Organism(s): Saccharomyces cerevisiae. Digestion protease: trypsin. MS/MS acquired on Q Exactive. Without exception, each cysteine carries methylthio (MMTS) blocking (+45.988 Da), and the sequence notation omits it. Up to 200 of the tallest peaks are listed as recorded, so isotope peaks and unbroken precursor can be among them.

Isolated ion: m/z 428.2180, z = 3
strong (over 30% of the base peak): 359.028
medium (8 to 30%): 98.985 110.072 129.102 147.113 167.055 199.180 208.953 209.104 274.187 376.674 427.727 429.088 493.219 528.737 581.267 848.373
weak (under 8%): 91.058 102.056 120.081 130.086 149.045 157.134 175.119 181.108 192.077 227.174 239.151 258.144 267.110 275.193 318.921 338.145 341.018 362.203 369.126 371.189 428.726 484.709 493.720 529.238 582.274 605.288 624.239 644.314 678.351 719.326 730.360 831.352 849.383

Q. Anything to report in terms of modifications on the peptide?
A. No.

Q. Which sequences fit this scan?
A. LLAHENNESQK - secure, 99%

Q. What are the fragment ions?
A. 147.11: y1 +K | 362.20: y3 +SQ | 605.29: y5 +NE | 719.33: y6 +N | 848.37: y7 +E | 493.22: y8²⁺ +H | 528.74: y9²⁺ +A | 227.17: b2 +LL | 678.35: b6 | 129.10: y1-H2O | 130.09: y1-NH3 | 258.14: y2-NH3 | 831.35: y7-NH3 | 484.71: y8-NH3²⁺ | 199.18: a2 | 338.15: internal AHE | 102.06: imm(E) | 110.07: imm(H) | 493.72: y8²⁺ isotope | 529.24: y9²⁺ isotope | 849.38: y7 isotope

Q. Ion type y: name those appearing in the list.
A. y1, y3, y5, y6, y7, y8 and y9.

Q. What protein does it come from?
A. Sister chromatid cohesion protein PDS5 (PDS5, Q04264), residues 1198 to 1208.

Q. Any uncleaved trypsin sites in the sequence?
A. Count: 0.